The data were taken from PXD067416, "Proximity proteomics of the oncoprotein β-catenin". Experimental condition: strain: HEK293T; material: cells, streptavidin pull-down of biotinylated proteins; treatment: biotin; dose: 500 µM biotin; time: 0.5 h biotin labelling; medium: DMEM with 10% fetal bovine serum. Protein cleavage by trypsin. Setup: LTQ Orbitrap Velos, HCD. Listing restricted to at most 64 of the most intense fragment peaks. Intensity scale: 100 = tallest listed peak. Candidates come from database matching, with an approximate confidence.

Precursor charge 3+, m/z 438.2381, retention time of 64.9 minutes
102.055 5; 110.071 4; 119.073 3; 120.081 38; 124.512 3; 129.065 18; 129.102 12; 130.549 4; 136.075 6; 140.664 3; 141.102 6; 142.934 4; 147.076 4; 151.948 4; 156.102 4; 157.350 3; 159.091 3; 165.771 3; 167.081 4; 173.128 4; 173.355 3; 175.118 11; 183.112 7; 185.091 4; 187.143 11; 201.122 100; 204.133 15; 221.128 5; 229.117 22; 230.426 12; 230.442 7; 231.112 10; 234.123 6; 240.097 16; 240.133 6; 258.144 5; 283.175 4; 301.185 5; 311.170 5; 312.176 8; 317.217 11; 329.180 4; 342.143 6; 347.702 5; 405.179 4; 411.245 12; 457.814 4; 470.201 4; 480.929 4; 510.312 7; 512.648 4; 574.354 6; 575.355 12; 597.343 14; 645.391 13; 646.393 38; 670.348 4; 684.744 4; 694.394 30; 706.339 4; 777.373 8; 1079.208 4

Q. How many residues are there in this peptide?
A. 11 amino acid residues.

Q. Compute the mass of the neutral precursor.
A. The m/z less the proton mass (1.00728), all multiplied by 3, is 1311.692 Da.

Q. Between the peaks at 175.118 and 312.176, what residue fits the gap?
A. Delta = 137.058; match: histidine (H) (residue mass 137.059).

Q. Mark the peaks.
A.
y1: 175.12
y2: 312.18
y3: 411.25
y4: 510.31
y5: 597.34
y6: 694.39
y6^2: 347.70
b3: 405.18
b2-H2O: 240.10
a1: 102.06
Imm-H: 110.07
Imm-F: 120.08

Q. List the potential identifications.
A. EQFTLPSVVHR 99%

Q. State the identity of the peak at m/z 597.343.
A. m/z 597.343, ion y5, the last 5 residues (SVVHR), charge 1+.